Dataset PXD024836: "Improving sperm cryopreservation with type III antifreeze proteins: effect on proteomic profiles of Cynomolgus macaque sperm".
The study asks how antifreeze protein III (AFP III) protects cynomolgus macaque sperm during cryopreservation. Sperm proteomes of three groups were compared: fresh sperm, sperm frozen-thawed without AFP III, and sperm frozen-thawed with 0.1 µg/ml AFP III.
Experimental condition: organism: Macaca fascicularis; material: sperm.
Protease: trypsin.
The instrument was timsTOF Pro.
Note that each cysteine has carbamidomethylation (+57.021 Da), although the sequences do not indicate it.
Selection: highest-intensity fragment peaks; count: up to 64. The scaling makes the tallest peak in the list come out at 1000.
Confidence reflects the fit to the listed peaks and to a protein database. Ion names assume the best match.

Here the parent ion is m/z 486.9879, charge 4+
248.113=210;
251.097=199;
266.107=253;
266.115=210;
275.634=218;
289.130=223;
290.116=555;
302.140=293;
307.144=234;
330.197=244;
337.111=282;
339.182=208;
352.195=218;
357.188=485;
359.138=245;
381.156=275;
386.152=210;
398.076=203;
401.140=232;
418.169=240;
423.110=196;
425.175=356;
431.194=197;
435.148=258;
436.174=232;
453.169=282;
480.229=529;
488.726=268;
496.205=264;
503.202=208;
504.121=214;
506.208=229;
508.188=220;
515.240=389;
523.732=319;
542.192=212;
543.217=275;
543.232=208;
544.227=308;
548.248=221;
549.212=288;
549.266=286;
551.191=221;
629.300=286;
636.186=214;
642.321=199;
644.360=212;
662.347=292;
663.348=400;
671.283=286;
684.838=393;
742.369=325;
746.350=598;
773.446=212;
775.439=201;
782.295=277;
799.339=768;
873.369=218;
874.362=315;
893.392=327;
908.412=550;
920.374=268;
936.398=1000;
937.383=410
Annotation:
307.14	y2 +CK
549.27	y4 +LE
662.35	y5 +L
775.44	y6 +L
543.23	b4
671.28	b5 +Q
799.34	b6 +Q
936.40	b7 +H
289.13	y2-H2O
290.12	y2-NH3
418.17	y3-H2O
248.11	b2-H2O
Candidate sequences:
1. HQYNQQHHPLLLECK: 99%
Elemental formula: C85H129N27O24S | Intensity explained: 23% | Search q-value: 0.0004 | Observed mass: 1943.922 Da